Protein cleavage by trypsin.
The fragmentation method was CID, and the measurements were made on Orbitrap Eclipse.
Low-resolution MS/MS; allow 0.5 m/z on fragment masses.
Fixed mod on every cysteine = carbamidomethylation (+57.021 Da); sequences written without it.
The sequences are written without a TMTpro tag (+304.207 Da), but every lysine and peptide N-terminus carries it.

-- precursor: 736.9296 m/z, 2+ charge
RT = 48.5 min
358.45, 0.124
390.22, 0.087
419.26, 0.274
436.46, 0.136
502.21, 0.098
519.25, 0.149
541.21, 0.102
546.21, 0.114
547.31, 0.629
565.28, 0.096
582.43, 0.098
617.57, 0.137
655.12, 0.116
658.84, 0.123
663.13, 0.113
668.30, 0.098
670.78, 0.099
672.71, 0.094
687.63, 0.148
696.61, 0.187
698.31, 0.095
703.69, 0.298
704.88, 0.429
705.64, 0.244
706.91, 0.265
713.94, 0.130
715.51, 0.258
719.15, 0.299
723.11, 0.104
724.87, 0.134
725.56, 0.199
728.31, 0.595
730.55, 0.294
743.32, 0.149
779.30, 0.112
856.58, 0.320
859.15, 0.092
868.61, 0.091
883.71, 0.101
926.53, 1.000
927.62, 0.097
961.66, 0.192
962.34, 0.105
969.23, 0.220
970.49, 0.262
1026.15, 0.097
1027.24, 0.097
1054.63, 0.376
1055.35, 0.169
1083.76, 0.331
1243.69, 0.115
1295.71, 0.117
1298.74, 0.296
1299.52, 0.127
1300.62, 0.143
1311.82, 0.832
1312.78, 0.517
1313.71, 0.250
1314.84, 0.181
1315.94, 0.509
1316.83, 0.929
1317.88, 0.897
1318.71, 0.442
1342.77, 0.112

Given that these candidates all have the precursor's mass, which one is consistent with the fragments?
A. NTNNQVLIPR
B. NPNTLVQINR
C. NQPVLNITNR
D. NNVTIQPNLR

C, peptide NQPVLNITNR.

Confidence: 0.99
Assignments:
y3 390.22
y6 730.55
y8 926.53
y9 1054.63
b1 419.26
b2 547.31
b4 743.32
b5 856.58
b6 970.49
b7 1083.76
b9 1298.74
a2 519.25
a4 715.51
prec-18(2+) 728.31
y8 iso1 927.62